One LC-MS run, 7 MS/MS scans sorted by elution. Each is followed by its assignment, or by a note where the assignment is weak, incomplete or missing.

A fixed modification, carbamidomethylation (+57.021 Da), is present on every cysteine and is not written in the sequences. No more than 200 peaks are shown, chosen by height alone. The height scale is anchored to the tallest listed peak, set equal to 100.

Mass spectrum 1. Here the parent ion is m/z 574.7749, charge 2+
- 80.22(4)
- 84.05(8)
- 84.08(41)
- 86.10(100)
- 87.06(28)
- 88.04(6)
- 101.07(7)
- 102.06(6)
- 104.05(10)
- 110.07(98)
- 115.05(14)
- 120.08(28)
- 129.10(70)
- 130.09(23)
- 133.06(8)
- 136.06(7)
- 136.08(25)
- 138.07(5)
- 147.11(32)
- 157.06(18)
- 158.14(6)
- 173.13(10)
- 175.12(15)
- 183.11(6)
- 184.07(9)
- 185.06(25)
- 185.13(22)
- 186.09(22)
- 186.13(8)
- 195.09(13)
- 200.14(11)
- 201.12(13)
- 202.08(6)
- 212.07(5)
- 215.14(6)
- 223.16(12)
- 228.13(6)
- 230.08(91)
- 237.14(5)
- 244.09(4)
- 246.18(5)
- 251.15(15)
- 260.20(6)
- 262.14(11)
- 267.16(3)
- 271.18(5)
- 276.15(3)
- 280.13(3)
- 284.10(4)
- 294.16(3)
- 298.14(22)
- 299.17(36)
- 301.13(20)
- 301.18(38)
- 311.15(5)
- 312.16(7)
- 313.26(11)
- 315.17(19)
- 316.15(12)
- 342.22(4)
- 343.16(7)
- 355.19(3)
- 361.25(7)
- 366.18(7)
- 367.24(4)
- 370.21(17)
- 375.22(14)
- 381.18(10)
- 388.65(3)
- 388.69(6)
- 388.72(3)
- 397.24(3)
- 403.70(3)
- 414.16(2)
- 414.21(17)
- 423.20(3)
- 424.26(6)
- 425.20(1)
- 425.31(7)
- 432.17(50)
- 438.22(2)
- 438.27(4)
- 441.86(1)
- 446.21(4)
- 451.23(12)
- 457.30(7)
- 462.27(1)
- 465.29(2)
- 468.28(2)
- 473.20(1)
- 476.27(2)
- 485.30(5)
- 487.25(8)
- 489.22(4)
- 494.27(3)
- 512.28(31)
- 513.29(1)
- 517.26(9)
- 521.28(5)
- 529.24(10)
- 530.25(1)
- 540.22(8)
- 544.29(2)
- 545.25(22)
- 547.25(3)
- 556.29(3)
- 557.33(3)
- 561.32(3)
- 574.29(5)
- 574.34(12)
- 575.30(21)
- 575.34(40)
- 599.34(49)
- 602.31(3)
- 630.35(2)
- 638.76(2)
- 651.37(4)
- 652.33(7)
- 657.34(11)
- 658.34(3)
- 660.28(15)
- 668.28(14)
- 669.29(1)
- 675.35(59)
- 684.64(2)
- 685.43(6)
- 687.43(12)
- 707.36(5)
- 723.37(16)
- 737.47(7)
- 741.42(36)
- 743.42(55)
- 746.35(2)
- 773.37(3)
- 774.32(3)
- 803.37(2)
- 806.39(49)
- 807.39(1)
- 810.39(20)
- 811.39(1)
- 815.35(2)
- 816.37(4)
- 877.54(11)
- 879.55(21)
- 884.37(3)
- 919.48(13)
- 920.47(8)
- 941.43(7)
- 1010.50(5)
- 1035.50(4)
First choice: N[Deamidated]NIMYHIDK, probability 75% / NN[Deamidated]IMYHIDK, probability 25%
Measured neutral mass: 1147.535 Da
Fragment ions (top candidate):
147.11,y1
262.14,y2
375.22,y3
512.28,y4
675.35,y5
806.39,y6
919.48,y7
517.26,y8^2+
230.08,b2
343.16,b3
774.32,b6
129.10,y1-18
130.09,y1-17
494.27,y4-18
657.34,y5-18
451.23,y7-18^2+
212.07,b2-18
88.04,a1
202.08,a2
315.17,a3
366.18,int(HID)
414.21,int(YHI)
432.17,int(MYH)
529.24,int(YHID)
545.25,int(IMYH)
84.08,imm K-17
86.10,imm L/I
87.06,imm N
104.05,imm M
110.07,imm H
136.08,imm Y
513.29,y4 isotope
530.25,int(YHID) isotope
658.34,y5-18 isotope
807.39,y6 isotope

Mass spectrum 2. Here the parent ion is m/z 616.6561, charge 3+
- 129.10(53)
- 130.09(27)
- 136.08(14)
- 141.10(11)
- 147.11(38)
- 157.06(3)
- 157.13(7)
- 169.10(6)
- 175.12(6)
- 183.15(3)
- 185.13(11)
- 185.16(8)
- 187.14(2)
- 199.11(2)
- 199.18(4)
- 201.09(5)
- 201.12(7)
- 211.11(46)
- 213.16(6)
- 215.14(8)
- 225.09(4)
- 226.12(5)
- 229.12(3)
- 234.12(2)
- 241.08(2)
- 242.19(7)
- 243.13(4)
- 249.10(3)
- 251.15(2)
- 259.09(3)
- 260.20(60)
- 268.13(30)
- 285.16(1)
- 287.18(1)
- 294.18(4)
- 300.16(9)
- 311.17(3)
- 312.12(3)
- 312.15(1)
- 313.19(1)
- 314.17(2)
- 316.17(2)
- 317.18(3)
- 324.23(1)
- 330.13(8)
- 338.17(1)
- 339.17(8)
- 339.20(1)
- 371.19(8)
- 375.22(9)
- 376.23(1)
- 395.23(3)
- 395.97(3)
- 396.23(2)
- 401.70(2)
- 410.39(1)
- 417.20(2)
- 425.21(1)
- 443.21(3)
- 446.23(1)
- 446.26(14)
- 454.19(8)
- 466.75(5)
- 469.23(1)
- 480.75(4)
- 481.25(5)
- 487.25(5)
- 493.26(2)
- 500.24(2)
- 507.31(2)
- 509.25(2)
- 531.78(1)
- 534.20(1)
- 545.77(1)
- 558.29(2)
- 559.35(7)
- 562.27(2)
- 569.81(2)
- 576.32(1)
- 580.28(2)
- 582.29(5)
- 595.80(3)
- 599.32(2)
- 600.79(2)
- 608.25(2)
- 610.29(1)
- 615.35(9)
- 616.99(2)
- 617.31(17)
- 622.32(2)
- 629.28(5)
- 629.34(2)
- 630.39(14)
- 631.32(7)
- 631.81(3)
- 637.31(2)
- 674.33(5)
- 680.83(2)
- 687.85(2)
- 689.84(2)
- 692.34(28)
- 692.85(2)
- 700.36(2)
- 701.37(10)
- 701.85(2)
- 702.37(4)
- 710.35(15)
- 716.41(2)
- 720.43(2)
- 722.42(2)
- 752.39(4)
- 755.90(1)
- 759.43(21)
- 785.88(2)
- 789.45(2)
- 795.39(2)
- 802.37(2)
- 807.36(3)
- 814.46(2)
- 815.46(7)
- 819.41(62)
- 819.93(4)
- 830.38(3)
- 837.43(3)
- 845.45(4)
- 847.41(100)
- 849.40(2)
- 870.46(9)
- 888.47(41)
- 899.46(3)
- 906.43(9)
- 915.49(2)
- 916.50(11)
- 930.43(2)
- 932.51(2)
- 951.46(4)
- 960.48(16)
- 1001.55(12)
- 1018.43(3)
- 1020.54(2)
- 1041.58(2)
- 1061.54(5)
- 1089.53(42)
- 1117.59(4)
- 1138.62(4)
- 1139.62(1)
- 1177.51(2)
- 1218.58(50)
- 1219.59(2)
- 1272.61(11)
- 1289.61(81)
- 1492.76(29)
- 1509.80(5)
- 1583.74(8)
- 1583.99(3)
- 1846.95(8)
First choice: IN[Ammonia-loss]GADKQHIEEAIADLK, probability 75%
Measured neutral mass: 1846.946 Da
Fragment ions:
147.11,y1
260.20,y2
375.22,y3
446.26,y4
559.35,y5
630.39,y6
759.43,y7
888.47,y8
1001.55,y9
1138.62,y10
569.81,y10^2+
1509.80,y13
211.11,b2
268.13,b3
339.17,b4
454.19,b5
582.29,b6
710.35,b7
847.41,b8
960.48,b9
480.75,b9^2+
1089.53,b10
1218.58,b11
1289.61,b12
701.85,b13^2+
129.10,y1-18
130.09,y1-17
242.19,y2-18
870.46,y8-18
1492.76,y13-17
692.34,b7-18
830.38,b8-17
600.79,b11-18^2+
785.88,b15-18^2+
311.17,a4
819.41,a8
1061.54,a10
157.13,int(AI-28)
185.13,int(AI)
201.09,int(EA)
201.12,int(DL-28)
215.14,int(IE-28)
229.12,int(DL)
241.08,int(EE-18)
243.13,int(IE)
251.15,int(HI)
259.09,int(EE)
300.16,int(IAD)
312.12,int(EEA-18)
314.17,int(EAI)
330.13,int(EEA)
371.19,int(AIAD)
443.21,int(IEEA)
509.25,int(DKQH)
376.23,y3 isotope
1139.62,y10 isotope

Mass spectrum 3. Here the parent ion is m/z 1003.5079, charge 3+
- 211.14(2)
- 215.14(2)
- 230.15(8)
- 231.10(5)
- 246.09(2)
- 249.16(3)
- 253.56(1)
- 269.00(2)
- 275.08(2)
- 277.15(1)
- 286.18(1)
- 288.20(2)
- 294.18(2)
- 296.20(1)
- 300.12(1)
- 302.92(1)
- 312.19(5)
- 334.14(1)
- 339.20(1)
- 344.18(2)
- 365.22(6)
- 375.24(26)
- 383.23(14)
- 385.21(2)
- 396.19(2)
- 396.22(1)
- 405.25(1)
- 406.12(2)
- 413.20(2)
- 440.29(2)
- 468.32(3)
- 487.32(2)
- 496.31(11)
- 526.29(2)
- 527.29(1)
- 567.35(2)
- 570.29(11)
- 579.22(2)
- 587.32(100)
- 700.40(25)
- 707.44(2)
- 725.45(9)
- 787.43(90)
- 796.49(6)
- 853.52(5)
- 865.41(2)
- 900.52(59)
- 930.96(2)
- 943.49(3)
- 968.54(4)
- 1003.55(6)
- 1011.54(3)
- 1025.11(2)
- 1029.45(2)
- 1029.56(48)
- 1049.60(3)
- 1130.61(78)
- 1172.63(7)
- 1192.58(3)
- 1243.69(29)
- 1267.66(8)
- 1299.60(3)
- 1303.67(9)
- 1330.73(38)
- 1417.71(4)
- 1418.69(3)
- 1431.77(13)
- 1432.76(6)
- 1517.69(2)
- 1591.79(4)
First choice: TKPITAIAGN[Deamidated]GFMNCTSLTEISIPDSIR, probability 98%
Theoretical neutral mass: 3007.4995 Da; Bonds covered: 20 of 27; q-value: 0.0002; Measured neutral mass: 3007.502 Da
Fragment ions:
288.20,y2
375.24,y3
587.32,y5
700.40,y6
787.43,y7
900.52,y8
1029.56,y9
1130.61,y10
1243.69,y11
1330.73,y12
1431.77,y13
1591.79,y14
230.15,b2
440.29,b4
725.45,b7
796.49,b8
853.52,b9
968.54,b10
1172.63,b12
1303.67,b13
1417.71,b14
570.29,y5-17
385.21,y7-18^2+
1011.54,y9-18
707.44,b7-18
930.96,b18-18^2+
211.14,int(PI)
215.14,int(IT)
231.10,int(TE)
246.09,int(MN)
275.08,int(NC)
286.18,int(ITA)
294.18,int(PIT-18)
300.12,int(PDS)
312.19,int(PIT)
344.18,int(LTE)
383.23,int(PITA)
406.12,int(MNC)
413.20,int(SIPD)
496.31,int(PITAI)
567.35,int(PITAIA)

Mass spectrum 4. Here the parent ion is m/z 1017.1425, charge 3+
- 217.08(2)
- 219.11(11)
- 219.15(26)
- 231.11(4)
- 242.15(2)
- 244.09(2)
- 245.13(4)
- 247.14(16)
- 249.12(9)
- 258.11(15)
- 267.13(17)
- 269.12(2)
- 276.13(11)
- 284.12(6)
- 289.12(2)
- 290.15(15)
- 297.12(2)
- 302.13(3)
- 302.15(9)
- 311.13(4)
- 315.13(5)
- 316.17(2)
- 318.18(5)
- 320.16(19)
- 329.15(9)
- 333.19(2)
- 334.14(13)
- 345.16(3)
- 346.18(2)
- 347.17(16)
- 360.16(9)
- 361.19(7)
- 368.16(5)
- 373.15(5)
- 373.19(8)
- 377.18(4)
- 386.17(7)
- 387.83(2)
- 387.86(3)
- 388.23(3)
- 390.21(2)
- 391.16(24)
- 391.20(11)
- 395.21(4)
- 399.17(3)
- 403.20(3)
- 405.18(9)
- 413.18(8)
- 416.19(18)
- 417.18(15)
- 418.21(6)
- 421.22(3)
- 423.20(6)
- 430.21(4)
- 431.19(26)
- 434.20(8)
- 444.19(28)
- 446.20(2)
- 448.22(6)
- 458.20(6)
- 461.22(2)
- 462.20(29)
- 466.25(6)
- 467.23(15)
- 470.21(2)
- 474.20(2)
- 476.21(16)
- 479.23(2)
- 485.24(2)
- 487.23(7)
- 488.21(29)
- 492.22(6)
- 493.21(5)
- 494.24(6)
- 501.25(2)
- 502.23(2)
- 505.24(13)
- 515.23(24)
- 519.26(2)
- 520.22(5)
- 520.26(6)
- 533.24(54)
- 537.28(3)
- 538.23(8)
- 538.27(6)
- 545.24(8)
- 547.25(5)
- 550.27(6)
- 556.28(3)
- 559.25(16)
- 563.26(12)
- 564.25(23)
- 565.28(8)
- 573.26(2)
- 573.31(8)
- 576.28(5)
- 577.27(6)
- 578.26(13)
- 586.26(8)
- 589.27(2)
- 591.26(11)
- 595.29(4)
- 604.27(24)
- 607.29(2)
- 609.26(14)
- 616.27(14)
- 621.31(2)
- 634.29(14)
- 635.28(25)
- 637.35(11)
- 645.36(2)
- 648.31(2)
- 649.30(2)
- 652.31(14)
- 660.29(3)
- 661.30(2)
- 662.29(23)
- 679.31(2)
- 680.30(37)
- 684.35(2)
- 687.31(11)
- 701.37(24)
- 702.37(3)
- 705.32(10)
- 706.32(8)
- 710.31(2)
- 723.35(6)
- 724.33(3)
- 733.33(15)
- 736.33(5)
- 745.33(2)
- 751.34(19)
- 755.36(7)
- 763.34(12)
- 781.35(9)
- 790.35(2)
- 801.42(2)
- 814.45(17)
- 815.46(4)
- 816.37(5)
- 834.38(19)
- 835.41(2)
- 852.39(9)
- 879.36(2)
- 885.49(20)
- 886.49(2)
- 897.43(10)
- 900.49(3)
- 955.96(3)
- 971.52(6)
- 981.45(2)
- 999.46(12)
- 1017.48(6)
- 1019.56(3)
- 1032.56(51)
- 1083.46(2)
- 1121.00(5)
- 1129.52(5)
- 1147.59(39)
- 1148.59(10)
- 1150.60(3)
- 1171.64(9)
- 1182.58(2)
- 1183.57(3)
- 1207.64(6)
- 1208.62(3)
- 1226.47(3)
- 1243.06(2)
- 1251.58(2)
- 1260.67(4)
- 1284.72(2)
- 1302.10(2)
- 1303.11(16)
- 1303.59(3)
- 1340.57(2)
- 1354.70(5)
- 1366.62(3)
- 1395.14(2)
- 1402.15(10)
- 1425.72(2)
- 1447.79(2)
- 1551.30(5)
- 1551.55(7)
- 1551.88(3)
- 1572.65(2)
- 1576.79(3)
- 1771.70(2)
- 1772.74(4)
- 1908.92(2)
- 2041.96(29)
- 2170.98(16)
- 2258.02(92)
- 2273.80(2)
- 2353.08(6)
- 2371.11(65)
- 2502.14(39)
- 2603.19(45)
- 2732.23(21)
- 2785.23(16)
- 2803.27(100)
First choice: FVAETMLSEMQNAGSGNIDFAIQNAGGVR with a sodium ion in place of a proton (+21.982 Da); the site is not settled, probability 40%
Measured neutral mass: 3048.406 Da
Fragment ions:
388.23,y4
573.31,y6
701.37,y7
814.45,y8
885.49,y9
1032.56,y10
955.96,y19^2+
2041.96,y20
2170.98,y21
2258.02,y22
1129.52,y22^2+
2371.11,y23
2502.14,y24
1251.58,y24^2+
2603.19,y25
1302.10,y25^2+
2732.23,y26
1366.62,y26^2+
2803.27,y27
1402.15,y27^2+
247.14,b2
318.18,b3
679.31,b6
556.28,y6-17
684.35,y7-17
576.28,y11-18^2+
1121.00,y22-17^2+
2353.08,y23-18
1243.06,y24-17^2+
219.15,a2
284.12,int(AET-18)
302.13,int(AET)
702.37,y7 isotope
815.46,y8 isotope
886.49,y9 isotope

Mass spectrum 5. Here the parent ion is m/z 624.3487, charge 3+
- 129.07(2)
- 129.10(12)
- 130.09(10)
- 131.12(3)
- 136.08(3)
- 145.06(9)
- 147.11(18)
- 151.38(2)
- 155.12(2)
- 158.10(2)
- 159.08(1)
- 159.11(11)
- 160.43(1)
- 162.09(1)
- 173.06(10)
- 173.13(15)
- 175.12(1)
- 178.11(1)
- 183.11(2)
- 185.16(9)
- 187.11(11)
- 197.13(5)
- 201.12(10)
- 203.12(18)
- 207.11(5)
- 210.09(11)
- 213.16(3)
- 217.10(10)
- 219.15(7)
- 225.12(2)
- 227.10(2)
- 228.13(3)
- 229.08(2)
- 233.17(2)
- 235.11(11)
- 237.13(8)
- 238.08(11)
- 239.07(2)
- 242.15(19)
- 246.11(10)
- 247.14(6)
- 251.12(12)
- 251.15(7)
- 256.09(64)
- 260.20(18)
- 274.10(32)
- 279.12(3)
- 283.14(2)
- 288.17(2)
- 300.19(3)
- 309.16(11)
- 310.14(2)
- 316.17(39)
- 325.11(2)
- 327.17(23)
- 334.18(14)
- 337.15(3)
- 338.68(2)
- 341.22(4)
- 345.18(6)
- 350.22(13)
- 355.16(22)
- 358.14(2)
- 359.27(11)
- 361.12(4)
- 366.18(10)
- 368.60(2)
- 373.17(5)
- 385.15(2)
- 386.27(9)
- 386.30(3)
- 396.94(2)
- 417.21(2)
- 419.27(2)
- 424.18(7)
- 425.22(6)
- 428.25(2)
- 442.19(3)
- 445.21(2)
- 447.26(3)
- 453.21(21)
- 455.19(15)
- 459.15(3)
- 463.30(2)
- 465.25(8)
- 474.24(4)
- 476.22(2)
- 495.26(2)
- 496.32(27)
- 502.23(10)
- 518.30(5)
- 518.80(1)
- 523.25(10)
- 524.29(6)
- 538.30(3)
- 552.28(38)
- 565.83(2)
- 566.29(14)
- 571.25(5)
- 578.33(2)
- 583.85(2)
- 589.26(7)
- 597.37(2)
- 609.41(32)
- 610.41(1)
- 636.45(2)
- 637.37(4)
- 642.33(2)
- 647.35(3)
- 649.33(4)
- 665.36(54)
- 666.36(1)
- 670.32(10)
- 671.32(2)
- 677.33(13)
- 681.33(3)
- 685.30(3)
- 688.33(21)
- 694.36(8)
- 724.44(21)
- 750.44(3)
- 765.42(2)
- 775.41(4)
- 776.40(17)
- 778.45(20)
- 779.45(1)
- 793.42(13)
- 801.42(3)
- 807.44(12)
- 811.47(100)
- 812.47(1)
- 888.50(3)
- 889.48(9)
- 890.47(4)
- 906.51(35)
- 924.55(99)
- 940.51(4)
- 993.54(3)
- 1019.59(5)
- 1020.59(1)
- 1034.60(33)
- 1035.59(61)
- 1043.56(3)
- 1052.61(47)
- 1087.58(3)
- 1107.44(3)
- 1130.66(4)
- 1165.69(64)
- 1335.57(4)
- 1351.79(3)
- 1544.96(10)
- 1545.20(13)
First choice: N[Deamidated]GTVFSVLQLSDLHVIK, probability 99%
Theoretical neutral mass: 1870.0200 Da; Bonds covered: 14 of 16; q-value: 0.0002; Measured neutral mass: 1870.024 Da
Fragment ions:
147.11,y1
260.20,y2
359.27,y3
496.32,y4
609.41,y5
724.44,y6
811.47,y7
924.55,y8
1052.61,y9
1165.69,y10
1351.79,y12
173.06,b2
274.10,b3
373.17,b4
129.10,y1-18
130.09,y1-17
1034.60,y9-18
1035.59,y9-17
518.30,y9-17^2+
256.09,b3-18
355.16,b4-18
502.23,b5-18
589.26,b6-18
688.33,b7-18
801.42,b8-18
145.06,a2
246.11,a3
345.18,a4
159.08,int(GT)
159.11,int(SV-28)
173.13,int(TV-28)
183.11,int(TV-18)
185.16,int(VL-28)
187.11,int(SV)
201.12,int(TV)
207.11,int(FS-28)
213.16,int(VL)
217.10,int(FS-18)
219.15,int(VF-28)
235.11,int(FS)
237.13,int(HV)
242.15,int(LQ)
247.14,int(VF)
251.15,int(LH)
300.19,int(SVL)
316.17,int(VFS-18)
334.18,int(VFS)
341.22,int(VLQ)
350.22,int(LHV)
366.18,int(DLH)
428.25,int(SVLQ)
447.26,int(FSVL)
453.21,int(SDLH)
463.30,int(LHVI)
465.25,int(DLHV)
518.80,y9-17^2+ isotope
610.41,y5 isotope
812.47,y7 isotope

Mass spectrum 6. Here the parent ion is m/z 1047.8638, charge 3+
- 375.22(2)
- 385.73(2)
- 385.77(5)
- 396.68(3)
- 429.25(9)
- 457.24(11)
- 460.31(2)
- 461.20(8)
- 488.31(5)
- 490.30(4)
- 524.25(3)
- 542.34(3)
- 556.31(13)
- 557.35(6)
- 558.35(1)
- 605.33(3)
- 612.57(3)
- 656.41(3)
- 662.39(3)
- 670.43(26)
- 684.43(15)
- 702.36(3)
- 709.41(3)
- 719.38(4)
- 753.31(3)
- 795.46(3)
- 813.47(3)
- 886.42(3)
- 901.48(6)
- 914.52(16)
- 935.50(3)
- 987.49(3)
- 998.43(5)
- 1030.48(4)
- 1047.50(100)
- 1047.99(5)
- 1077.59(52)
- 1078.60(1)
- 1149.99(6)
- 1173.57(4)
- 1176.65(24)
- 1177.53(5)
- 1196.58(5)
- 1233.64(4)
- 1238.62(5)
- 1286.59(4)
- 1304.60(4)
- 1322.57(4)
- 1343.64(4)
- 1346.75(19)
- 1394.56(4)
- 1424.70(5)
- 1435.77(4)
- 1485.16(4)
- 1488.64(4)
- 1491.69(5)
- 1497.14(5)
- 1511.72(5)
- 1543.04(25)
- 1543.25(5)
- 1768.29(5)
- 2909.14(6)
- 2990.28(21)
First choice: NTQIVYSIDGSDPEQFGLVYTEPVLIDK isolated at M+1, probability 90%
Theoretical neutral mass: 3139.5601 Da; Bonds covered: 11 of 27; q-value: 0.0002; Measured neutral mass: 3140.570 Da (M+1 peak)
Fragment ions:
375.22,y3
488.31,y4
684.43,y6
813.47,y7
914.52,y8
1077.59,y9
1176.65,y10
1346.75,y12
457.24,b4
556.31,b5
719.38,b6
795.46,y7-18
901.48,b8-18
1078.60,y9 isotope

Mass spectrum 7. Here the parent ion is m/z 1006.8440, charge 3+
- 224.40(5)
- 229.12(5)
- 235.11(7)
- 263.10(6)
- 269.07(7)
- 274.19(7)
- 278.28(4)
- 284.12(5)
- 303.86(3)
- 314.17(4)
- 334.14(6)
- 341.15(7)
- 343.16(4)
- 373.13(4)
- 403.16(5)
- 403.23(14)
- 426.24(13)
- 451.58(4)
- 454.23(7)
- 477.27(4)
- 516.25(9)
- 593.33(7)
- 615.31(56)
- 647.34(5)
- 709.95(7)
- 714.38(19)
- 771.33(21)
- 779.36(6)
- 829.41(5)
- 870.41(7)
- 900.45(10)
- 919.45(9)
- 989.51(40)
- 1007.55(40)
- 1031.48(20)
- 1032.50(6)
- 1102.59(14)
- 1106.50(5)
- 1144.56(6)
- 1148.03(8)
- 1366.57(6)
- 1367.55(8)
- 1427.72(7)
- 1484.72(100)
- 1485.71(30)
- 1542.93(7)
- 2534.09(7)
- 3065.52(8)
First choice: DFASLLQDTDILALPNGAIM[Oxidation]ADVPDAQGK isolated at M+3, probability 80% / DFASLLQDTDILALP[Oxidation]NGAIMADVPDAQGK isolated at M+3, probability 5%
Measured neutral mass: 3017.510 Da (M+3 peak)
Fragment ions (top candidate):
403.23,y4
615.31,y6
714.38,y7
829.41,y8
900.45,y9
263.10,b2
334.14,b3
647.34,b6
1106.50,b10
403.16,b4-18
516.25,b5-18
235.11,a2
284.12,int(PDA)

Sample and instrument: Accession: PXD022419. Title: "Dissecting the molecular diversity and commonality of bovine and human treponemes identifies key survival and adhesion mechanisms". Experimental condition: organism: Treponema phagedenis; material: cell pellet. The proteins had been digested by trypsin. Spectrometer: Q Exactive.